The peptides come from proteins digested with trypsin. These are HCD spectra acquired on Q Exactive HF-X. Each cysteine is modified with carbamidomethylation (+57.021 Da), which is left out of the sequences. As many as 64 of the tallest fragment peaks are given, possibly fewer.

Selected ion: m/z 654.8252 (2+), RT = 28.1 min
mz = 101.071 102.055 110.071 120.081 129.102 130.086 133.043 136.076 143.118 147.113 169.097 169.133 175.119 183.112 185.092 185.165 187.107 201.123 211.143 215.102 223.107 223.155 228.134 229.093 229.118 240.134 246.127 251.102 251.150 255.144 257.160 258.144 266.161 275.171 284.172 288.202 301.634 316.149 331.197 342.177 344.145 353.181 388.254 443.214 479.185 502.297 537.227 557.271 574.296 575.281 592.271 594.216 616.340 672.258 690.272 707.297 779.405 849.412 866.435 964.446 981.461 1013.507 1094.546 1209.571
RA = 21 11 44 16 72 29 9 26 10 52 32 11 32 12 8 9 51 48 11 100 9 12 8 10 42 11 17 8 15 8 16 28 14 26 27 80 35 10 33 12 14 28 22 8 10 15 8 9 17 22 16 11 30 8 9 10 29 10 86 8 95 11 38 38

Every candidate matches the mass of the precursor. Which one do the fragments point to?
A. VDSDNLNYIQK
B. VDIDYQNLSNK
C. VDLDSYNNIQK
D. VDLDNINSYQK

C; VDLDSYNNIQK. The number of matched b and y ions is 6 for A, 7 for B, 12 for C and 8 for D.

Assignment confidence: 99%
Peak identities:
mz,ion
147.113,y1
275.171,y2
388.254,y3
502.297,y4
616.340,y5
779.405,y6
866.435,y7
981.461,y8
1094.546,y9
1209.571,y10
215.102,b2
443.214,b4
129.102,y1-H2O
130.086,y1-NH3
257.160,y2-H2O
258.144,y2-NH3
849.412,y7-NH3
187.107,a2
201.123,internal-DL-CO
223.107,internal-SY-CO
228.134,internal-NI
229.093,internal-NN
229.118,internal-DL
251.102,internal-SY
316.149,internal-LDS
342.177,internal-NNI
344.145,internal-DLD
479.185,internal-SYNN
101.071,imm(Q)
136.076,imm(Y)